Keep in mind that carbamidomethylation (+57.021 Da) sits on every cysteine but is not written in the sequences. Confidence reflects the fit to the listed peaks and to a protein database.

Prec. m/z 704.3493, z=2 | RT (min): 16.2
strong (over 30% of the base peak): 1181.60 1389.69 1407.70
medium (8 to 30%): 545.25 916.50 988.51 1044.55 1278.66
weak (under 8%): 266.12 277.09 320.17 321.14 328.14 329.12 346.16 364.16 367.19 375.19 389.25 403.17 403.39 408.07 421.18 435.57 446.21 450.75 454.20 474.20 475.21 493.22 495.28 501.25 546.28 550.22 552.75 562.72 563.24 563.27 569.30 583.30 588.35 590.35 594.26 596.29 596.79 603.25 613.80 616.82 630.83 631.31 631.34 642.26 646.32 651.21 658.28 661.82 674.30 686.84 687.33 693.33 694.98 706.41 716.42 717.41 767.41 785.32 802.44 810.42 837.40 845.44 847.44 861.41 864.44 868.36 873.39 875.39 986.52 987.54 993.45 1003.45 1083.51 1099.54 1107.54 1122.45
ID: EPHGAAEQAQTLR (confident, 99%)
Mods: none; Calculated monoisotopic mass: 1406.6902 Da; Mass error: -4.4 ppm; Cleavages seen: 9 of 12; Residues whose order the peaks leave open: A9-Q10, T11-R13
Explained peaks: b(3)+ (364.16), y(3)+ (389.25), b(4)-H2O+ (403.17), b(4)+ (421.18), b(5)-H2O+ (474.20), b(6)-H2O+ (545.25), b(6)+ (563.27), y(5)+ (588.35), y(12)-H2O++ (630.83), y(12)-NH3++ (631.31), b(7)-H2O+ (674.30), y(6)+ (716.42), y(7)+ (845.44), b(9)-H2O+ (873.39), y(8)+ (916.50), y(9)+ (987.54), y(10)+ (1044.55), y(11)+ (1181.60), y(12)+ (1278.66), p+ (1407.70)

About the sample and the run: The sample analysed here came from Caulobacter vibrioides NA1000. Sample conditions: strain: NA1000; material: whole cells. Proteolysis: trypsin. MS used: timsTOF Pro.